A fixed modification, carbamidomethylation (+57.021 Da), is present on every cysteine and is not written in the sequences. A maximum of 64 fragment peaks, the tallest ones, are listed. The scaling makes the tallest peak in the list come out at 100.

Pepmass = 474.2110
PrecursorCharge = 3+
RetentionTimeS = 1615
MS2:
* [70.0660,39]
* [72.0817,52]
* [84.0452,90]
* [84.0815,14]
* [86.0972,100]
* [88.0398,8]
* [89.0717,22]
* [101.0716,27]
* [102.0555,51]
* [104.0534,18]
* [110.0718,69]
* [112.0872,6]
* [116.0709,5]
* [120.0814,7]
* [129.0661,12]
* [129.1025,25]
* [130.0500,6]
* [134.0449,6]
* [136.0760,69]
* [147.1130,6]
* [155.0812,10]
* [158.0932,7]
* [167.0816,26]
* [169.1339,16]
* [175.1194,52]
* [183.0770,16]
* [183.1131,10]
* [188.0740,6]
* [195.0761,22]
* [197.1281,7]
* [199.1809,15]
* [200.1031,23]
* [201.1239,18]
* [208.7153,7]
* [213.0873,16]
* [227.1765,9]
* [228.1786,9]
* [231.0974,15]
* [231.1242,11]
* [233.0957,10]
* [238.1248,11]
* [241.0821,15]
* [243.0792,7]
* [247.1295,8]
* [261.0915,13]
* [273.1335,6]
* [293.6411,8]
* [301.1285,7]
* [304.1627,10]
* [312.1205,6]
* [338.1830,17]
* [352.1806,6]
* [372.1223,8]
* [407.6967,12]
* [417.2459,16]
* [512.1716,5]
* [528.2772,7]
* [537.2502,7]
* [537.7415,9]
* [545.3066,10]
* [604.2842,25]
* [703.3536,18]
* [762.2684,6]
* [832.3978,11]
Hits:
  EEAQMEVEHYR (prob. 99%)
PTMs: none
Molecular formula: C59H89N17O22S
Calculated monoisotopic mass: 1419.6089 Da
Share of listed intensity explained: 56%
Bonds covered: 6 of 10
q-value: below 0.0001
Protein: V-type proton ATPase subunit G (ATP6V1G2, A0ABI7ZCS3)
Precursor neutral mass: 1419.611 Da
Residues the ladder does not order: E1-M5
Fragment assignments: y1 +R = 175.1194, y2 +Y = 338.1830, y3++ +H = 238.1248, y4 +E = 604.2842, y5 +V = 703.3536, y5++ = 352.1806, y6 +E = 832.3978, y1-NH3 = 158.0932, y4-H2O++ = 293.6411, y6-H2O++ = 407.6967, y8-H2O++ = 537.2502, y8-NH3++ = 537.7415, b2-H2O = 241.0821, b3-H2O = 312.1205, a1 = 102.0555, a2 = 231.0974, internal-AQ = 200.1031, internal-ME-CO = 233.0957, internal-ME-H2O = 243.0792, internal-ME = 261.0915, internal-HY-CO = 273.1335, internal-HY = 301.1285, V immonium = 72.0817, E-H2O immonium = 84.0452, Q immonium = 101.0716, M immonium = 104.0534, H immonium = 110.0718, R-NH3 immonium = 112.0872, Y immonium = 136.0760

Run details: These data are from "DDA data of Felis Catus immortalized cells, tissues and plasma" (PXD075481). Taxon: Felis catus. The sample: material: brain tissue; health: healthy. The protease here was trypsin. The peptide ions were fragmented by HCD; the mass spectrometer was Q Exactive HF.